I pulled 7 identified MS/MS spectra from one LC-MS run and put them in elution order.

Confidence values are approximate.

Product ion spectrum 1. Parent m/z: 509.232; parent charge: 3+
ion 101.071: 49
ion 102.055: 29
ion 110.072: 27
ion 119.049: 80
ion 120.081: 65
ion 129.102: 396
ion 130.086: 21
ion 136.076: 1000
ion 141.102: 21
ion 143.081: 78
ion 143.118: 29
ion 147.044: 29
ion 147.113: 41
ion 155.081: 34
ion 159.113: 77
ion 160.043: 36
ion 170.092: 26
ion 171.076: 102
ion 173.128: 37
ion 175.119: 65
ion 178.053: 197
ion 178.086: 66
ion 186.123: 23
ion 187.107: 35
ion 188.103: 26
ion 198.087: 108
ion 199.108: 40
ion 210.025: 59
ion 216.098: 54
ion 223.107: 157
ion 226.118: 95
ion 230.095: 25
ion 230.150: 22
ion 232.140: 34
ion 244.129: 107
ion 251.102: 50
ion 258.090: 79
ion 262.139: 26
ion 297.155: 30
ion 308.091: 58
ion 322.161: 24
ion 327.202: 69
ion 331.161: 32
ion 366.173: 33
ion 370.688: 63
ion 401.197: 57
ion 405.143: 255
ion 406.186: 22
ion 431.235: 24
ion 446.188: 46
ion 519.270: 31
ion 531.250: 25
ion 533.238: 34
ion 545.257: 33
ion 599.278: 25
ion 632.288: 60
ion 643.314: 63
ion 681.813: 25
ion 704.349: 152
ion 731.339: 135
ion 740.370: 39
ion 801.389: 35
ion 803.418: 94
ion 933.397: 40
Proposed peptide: YSVDKSDPTKPC[+57.0215]E - secure
Molecular formula: C64H100N16O25S
Calculated mass: 1524.6766 Da
Intensity explained: 40%
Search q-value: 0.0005
Order not fixed by the main ion series: V3-D4, S6-D7, P8-T9, C12-E13
Peaks accounted for: E immonium = 102.055; Y immonium = 136.076; a2 = 223.107; b2 = 251.102; y2 = 308.091; internal-PTK = 327.202; internal-DKS = 331.161; y6++ = 366.173; y3 = 405.143; internal-DKSD = 446.188; y9++ = 531.250; y4 = 533.238; y12++ = 681.813; y6 = 731.339; y8 = 933.397

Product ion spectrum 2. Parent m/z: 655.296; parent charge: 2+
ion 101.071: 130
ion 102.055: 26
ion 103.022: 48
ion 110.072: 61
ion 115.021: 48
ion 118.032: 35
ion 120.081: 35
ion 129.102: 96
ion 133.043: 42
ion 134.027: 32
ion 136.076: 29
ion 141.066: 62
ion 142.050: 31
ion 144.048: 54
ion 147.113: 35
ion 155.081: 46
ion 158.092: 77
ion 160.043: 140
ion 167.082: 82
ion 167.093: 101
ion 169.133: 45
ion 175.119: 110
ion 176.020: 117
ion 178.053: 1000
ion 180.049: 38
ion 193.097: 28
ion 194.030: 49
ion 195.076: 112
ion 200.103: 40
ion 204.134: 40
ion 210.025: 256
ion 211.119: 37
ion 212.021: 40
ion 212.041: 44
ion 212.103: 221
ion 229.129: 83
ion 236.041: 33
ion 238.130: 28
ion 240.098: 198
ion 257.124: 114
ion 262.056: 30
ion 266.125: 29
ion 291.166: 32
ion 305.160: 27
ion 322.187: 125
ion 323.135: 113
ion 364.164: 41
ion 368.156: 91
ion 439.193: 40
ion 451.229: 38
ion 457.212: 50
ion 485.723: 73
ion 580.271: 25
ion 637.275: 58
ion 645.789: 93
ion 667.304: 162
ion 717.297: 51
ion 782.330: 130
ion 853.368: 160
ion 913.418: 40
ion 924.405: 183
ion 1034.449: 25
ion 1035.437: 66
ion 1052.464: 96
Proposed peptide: [-17.0265]-QEVGPVC[+57.0215]HESGK - probable
Molecular formula: C54H84N16O20S
Calculated mass: 1308.5769 Da
Intensity explained: 12%
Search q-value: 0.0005
Order not fixed by the main ion series: Q1-V3, P5-V6, C7-E9
Peaks accounted for: Q immonium = 101.071; E immonium = 102.055; H immonium = 110.072; y1-H2O = 129.102; C(cam) immonium = 133.043; y1 = 147.113; y2 = 204.134; y3 = 291.166; y8++ = 457.212; y9++ = 485.723; y6 = 717.297; y8 = 913.418

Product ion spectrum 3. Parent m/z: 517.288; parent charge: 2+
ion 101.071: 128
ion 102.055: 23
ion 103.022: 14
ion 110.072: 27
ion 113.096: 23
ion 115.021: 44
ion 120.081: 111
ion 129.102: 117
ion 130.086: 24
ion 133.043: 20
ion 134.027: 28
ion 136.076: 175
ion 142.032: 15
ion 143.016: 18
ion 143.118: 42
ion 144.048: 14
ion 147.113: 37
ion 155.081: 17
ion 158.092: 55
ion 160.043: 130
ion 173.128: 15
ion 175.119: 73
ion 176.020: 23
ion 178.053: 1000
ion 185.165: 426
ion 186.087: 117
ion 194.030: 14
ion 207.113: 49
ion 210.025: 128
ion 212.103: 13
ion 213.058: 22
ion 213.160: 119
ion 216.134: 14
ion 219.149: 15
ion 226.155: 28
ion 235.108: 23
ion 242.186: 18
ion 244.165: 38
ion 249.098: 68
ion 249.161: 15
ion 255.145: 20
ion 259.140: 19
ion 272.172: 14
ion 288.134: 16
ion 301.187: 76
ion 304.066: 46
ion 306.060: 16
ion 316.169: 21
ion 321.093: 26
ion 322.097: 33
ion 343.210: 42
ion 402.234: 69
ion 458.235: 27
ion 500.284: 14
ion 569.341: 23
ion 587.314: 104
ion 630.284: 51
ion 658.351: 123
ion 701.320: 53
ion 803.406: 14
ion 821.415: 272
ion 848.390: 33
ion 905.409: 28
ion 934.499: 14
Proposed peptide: VIYAGQTGPK - secure
Molecular formula: C47H76N12O14
Calculated mass: 1032.5604 Da
Intensity explained: 40%
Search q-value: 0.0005
Order not fixed by the main ion series: G5-Q6
Peaks accounted for: Q immonium = 101.071; y1-H2O = 129.102; y1-NH3 = 130.086; Y immonium = 136.076; y1 = 147.113; a2 = 185.165; b2 = 213.160; y2-H2O = 226.155; y2 = 244.165; y3 = 301.187; y4 = 402.234; y6 = 587.314; y7 = 658.351; y8-H2O = 803.406; y8 = 821.415; y9 = 934.499

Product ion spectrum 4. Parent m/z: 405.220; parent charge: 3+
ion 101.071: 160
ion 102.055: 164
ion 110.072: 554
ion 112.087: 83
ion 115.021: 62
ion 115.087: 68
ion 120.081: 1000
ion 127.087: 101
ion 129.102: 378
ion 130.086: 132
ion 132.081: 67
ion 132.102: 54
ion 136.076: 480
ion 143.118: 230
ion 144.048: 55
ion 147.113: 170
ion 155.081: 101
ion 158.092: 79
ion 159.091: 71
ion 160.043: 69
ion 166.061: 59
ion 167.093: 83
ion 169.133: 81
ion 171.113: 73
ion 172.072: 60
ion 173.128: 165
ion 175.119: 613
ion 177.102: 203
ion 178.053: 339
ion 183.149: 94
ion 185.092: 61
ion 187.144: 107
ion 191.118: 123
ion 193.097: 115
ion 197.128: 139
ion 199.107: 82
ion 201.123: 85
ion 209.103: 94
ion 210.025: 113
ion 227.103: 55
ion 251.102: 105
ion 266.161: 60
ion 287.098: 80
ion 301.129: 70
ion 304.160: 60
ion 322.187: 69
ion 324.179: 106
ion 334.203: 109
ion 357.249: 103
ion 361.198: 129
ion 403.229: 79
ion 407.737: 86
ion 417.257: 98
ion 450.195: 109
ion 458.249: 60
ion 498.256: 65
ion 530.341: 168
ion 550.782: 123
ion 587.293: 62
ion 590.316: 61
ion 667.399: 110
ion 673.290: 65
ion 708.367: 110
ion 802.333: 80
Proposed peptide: LGNDFHINKR - secure
Molecular formula: C53H84N18O15
Calculated mass: 1212.6364 Da
Intensity explained: 38%
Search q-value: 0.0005
Order not fixed by the main ion series: N3-D4, N8-K9
Peaks accounted for: H immonium = 110.072; R-NH3 immonium = 112.087; F immonium = 120.081; a2 = 143.118; y1-NH3 = 158.092; b2 = 171.113; y1 = 175.119; internal-GND = 287.098; y5++ = 334.203; y6++ = 407.737; y3 = 417.257; y4 = 530.341; y9++ = 550.782; y5 = 667.399

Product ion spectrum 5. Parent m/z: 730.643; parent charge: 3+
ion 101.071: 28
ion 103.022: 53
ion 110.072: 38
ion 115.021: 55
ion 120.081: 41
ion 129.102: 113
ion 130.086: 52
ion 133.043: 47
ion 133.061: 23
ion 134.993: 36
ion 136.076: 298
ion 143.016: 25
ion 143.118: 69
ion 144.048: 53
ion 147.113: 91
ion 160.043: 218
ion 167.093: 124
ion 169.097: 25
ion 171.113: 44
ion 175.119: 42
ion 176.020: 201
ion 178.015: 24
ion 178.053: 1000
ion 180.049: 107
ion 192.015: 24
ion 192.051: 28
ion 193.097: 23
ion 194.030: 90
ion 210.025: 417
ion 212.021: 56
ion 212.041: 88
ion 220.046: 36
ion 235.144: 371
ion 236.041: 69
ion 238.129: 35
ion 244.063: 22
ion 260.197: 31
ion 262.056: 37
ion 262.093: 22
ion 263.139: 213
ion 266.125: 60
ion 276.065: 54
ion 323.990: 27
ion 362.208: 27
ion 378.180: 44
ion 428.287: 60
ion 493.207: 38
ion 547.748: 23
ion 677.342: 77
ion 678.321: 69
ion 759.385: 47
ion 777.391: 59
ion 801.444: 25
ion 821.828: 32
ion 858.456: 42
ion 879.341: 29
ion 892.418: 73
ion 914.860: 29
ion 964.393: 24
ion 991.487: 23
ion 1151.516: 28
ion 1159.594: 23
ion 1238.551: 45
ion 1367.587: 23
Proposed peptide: YVVADC[+57.0215]DESC[+57.0215]VDVGKDC[+57.0215]AK - secure
Molecular formula: C88H140N24O35S3
Calculated mass: 2188.9075 Da
Intensity explained: 33%
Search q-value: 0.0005
Order not fixed by the main ion series: Y1-V2, C6-D7, G14-K15, C17-A18
Peaks accounted for: y1-H2O = 129.102; y1-NH3 = 130.086; C(cam) immonium = 133.043; Y immonium = 136.076; y1 = 147.113; a2 = 235.144; b2 = 263.139; b3 = 362.208; y3 = 378.180; y4 = 493.207; y6 = 678.321; y7-H2O = 759.385; y7 = 777.391; y14++ = 821.828; y15++ = 879.341; y8 = 892.418; y16++ = 914.860; y17++ = 964.393; y9 = 991.487; y10 = 1151.516; y11 = 1238.551; y12 = 1367.587

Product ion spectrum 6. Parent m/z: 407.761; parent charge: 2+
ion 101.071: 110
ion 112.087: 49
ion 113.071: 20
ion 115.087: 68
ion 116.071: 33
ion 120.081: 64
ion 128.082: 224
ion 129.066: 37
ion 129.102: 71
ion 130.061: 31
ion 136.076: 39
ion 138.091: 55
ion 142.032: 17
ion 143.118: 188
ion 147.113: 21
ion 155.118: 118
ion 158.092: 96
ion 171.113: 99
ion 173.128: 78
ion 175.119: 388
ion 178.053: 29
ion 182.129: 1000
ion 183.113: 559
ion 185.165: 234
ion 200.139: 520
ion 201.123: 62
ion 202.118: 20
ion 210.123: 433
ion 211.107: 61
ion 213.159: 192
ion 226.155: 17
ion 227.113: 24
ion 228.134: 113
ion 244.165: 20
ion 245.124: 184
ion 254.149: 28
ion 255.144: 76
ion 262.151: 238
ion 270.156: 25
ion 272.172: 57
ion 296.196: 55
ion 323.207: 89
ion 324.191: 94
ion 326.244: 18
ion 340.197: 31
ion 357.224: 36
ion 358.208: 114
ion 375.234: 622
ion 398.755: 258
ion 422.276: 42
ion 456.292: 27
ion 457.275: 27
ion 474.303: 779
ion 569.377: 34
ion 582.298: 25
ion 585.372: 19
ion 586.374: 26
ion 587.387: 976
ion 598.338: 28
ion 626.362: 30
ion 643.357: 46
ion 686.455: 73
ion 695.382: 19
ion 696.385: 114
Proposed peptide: QVIVLSR - secure
Molecular formula: C36H67N11O10
Calculated mass: 813.5072 Da
Intensity explained: 70%
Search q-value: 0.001
Order not fixed by the main ion series: none
Peaks accounted for: a1 = 101.071; R-NH3 immonium = 112.087; y1-NH3 = 158.092; internal-LS-CO = 173.128; y1 = 175.119; internal-LS-H2O = 183.113; internal-VI-CO = 185.165; a2 = 200.139; internal-LS = 201.123; b2-H2O = 210.123; b2-NH3 = 211.107; internal-VI = 213.159; b2 = 228.134; y2-NH3 = 245.124; y2 = 262.151; b3-H2O = 323.207; b3-NH3 = 324.191; internal-IVL = 326.244; y3-H2O = 357.224; y3-NH3 = 358.208; y3 = 375.234; p-H2O++ = 398.755; b4-H2O = 422.276; y4-H2O = 456.292; y4-NH3 = 457.275; y4 = 474.303; y5-H2O = 569.377; y5 = 587.387; y6 = 686.455

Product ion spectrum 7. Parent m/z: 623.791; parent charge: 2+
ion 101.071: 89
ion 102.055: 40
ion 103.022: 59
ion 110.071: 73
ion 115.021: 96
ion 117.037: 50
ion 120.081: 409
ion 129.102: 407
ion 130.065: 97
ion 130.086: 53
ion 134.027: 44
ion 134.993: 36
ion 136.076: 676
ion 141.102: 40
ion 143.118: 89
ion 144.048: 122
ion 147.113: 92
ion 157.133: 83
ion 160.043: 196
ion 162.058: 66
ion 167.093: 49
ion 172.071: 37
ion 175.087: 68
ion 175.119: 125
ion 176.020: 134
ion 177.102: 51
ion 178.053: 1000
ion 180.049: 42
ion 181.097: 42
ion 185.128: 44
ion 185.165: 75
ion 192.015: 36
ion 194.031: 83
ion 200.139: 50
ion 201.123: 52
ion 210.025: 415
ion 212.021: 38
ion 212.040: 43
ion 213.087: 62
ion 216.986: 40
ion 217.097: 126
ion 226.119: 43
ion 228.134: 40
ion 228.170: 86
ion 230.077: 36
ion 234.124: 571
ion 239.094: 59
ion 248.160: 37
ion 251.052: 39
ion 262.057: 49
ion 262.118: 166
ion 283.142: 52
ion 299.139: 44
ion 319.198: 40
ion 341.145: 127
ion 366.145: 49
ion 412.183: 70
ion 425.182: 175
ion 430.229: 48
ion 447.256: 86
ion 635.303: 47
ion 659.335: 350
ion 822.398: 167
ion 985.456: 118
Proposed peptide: NFYYPDQATK - secure
Molecular formula: C58H79N13O18
Calculated mass: 1245.5666 Da
Intensity explained: 46%
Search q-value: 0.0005
Order not fixed by the main ion series: N1-F2, P5-D6
Peaks accounted for: Q immonium = 101.071; F immonium = 120.081; y1-H2O = 129.102; y1-NH3 = 130.086; Y immonium = 136.076; y1 = 147.113; a2 = 234.124; y2 = 248.160; b2 = 262.118; y3 = 319.198; internal-PDQ = 341.145; internal-PDQA = 412.183; b3 = 425.182; y4-NH3 = 430.229; y4 = 447.256; y6 = 659.335; y7 = 822.398; y8 = 985.456

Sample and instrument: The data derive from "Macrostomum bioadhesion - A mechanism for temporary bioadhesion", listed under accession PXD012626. Organism: Macrostomum lignano. The sample: strain: DV1; material: adhesive footprints. Proteins were proteolysed with trypsin. The measurements used Q Exactive as the mass spectrometer and HCD for fragmentation.